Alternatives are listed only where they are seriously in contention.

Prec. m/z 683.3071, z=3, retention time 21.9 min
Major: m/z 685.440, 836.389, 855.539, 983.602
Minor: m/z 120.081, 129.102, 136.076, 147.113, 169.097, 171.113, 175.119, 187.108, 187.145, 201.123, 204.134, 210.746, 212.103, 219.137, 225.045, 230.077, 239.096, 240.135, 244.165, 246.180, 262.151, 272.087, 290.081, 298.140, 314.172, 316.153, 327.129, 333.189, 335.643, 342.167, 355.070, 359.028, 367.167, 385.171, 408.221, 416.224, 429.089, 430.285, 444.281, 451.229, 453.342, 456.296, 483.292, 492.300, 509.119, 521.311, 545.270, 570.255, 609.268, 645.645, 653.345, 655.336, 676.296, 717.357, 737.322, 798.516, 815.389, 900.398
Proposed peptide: DVTLNGSVSQM[+15.9949]YQEM[+15.9949]ASR
P(correct): 90%
Precursor error: +0.4 ppm | Intensity explained: 21% | Bonds covered: 7 of 17 | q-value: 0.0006 | Source protein: 60S ribosomal protein L18a (CHLRE_01g047750v5, A8HN50) | Location: 101-118
Labelled peaks:
175.12  y1
262.15  y2
333.19  y3
609.27  y5
737.32  y6
900.40  y7
316.15  b3
416.22  y4-CH4SO
545.27  y5-CH4SO
836.39  y7-CH4SO
298.14  b3-H2O
187.11  a2
136.08  imm Y

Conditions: Sample origin: Chlamydomonas reinhardtii. The sample: material: cells, membrane-enriched pellet; treatment: control (UV-B blocked); time: 16 h; medium: High Salt Medium. Enzyme: trypsin. Data were collected on Q Exactive HF.